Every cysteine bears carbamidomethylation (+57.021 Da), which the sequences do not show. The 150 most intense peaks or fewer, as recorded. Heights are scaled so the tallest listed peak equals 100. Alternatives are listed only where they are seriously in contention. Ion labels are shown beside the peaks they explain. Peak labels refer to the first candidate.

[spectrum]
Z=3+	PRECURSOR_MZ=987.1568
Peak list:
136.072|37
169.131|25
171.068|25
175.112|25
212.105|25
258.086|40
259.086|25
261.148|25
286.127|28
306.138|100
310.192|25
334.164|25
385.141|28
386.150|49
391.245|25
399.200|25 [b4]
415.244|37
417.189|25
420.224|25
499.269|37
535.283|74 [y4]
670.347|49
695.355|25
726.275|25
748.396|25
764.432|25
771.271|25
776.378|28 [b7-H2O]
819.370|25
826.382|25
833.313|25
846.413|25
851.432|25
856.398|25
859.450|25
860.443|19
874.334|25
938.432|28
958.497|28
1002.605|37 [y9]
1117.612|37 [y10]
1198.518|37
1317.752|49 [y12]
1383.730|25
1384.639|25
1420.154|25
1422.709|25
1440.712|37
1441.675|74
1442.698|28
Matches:
* MPLGFTFSFPCQQTSLDAGILITWTK 60%
* anything else 40%
Neutral mass: 2958.449 Da

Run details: Species sampled: Homo sapiens. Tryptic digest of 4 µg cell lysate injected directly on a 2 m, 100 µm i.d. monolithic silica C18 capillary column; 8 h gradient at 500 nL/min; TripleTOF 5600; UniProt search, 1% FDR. Digested with trypsin. What were the spectra measured on? TripleTOF 5600.